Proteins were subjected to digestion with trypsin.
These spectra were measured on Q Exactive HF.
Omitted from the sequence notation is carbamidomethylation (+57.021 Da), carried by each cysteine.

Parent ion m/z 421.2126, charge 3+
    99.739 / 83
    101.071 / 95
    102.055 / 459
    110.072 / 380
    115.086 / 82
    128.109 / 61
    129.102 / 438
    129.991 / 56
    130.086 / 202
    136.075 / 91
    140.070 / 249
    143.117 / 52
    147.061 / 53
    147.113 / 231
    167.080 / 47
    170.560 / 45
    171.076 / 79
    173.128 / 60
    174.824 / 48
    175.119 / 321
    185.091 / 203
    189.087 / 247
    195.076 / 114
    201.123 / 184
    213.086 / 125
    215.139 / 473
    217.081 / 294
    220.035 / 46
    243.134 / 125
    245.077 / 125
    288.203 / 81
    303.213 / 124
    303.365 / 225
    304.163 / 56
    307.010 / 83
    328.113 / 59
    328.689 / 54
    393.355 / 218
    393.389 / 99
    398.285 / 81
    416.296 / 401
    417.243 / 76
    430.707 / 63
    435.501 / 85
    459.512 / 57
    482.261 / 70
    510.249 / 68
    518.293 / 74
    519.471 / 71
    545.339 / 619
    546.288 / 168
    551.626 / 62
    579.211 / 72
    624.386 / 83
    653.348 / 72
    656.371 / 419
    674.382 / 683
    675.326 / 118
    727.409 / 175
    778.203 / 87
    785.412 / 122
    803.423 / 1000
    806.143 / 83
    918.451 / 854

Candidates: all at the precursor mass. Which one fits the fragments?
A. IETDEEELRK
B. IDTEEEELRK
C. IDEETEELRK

(A)
The counts of b and y ions that match are 9 for A, 6 for B and 5 for C.

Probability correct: 99%
Fragment assignments: 147.113 -> y1 +K, 303.213 -> y2 +R, 416.296 -> y3 +L, 545.339 -> y4 +E, 674.382 -> y5 +E, 803.423 -> y6 +E, 918.451 -> y7 +D, 510.249 -> y8^2 +T, 243.134 -> b2 +IE, 129.102 -> y1-H2O, 130.086 -> y1-NH3, 398.285 -> y3-H2O, 656.371 -> y5-H2O, 328.689 -> y5-H2O^2, 785.412 -> y6-H2O, 215.139 -> a2, 189.087 -> internal TD-CO, 217.081 -> internal TD, 245.077 -> internal DE, 102.055 -> immonium E